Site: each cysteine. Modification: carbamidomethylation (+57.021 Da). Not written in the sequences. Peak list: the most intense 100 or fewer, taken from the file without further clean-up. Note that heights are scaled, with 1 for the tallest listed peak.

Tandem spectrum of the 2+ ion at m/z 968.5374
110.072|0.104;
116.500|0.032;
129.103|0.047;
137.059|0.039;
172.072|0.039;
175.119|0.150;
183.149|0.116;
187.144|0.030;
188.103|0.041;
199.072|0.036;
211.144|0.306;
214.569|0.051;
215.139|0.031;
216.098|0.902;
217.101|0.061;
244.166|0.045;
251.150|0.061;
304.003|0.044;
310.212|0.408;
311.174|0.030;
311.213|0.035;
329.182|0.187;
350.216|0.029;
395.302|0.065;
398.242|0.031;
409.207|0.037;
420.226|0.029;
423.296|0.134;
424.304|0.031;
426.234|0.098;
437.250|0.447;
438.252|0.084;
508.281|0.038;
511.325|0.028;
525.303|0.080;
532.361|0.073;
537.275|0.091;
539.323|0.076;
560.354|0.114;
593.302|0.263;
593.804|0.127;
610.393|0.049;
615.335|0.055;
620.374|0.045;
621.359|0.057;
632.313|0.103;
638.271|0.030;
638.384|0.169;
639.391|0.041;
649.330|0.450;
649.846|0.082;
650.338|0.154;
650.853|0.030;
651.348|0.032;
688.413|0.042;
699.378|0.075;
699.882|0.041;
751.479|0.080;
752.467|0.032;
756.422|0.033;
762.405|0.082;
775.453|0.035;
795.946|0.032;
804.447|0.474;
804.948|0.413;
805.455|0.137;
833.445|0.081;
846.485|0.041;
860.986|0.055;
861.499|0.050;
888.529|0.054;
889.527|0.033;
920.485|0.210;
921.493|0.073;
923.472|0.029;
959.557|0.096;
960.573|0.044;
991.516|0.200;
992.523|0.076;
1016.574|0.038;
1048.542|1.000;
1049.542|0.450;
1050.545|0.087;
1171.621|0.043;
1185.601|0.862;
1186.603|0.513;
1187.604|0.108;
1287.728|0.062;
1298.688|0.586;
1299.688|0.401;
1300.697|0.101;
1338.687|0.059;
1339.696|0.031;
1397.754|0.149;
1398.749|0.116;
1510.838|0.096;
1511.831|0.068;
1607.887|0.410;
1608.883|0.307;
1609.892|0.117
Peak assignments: 175.12 -> y1 +R; 437.25 -> y3 +YV; 649.33 -> y5 +PD; 762.41 -> y6 +I; 833.45 -> y7 +A; 920.49 -> y8 +S; 991.52 -> y9 +A; 1048.54 -> y10 +G; 1185.60 -> y11 +H; 593.30 -> y11²⁺; 1298.69 -> y12 +L; 649.85 -> y12²⁺; 1397.75 -> y13 +V; 699.38 -> y13²⁺; 1510.84 -> y14 +L; 1607.89 -> y15 +P; 804.45 -> y15²⁺; 860.99 -> y16²⁺ +I; 216.10 -> b2 +TN; 329.18 -> b3 +I; 426.23 -> b4 +P; 539.32 -> b5 +L; 638.38 -> b6 +V; 751.48 -> b7 +L; 888.53 -> b8 +H; 1016.57 -> b10 +GA; 1287.73 -> b13 +SAI; 420.23 -> y3-NH3; 632.31 -> y5-NH3; 795.95 -> y15-NH3²⁺; 199.07 -> b2-NH3; 311.17 -> b3-H2O; 409.21 -> b4-NH3; 620.37 -> b6-H2O; 621.36 -> b6-NH3; 188.10 -> a2; 398.24 -> a4; 511.33 -> a5; 610.39 -> a6; 183.15 -> internal IP-CO; 211.14 -> internal IP; 251.15 -> internal LH; 310.21 -> internal PLV; 350.22 -> internal VLH; 423.30 -> internal IPLV; 560.35 -> internal PLVLH; 110.07 -> imm H; 217.10 -> b2+i; 311.21 -> internal PLV+i; 438.25 -> y3+i; 593.80 -> y11²⁺+i; 639.39 -> b6+i; 650.34 -> y5+i; 699.88 -> y13²⁺+i; 804.95 -> y15²⁺+i; 805.46 -> y15²⁺+2i; 889.53 -> b8+i; 921.49 -> y8+i; 992.52 -> y9+i; 1049.54 -> y10+i; 1050.55 -> y10+2i; 1186.60 -> y11+i; 1187.60 -> y11+2i; 1299.69 -> y12+i; 1300.70 -> y12+2i; 1398.75 -> y13+i; 1511.83 -> y14+i; 1608.88 -> y15+i; 1609.89 -> y15+2i
Proposed sequence: TNIPLVLHGASAIPDYVR, 0.99
Error: +1.3 ppm
Explained intensity: 90%
Backbone bonds with an ion: 14 of 17
Observed mass: 1935.060 Da

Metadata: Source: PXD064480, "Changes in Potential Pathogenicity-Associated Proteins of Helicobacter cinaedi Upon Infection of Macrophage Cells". The sample is from Helicobacter cinaedi CCUG 18818 = ATCC BAA-847. Peptides were produced with trypsin as the protease. Which instrument? Q Exactive HF.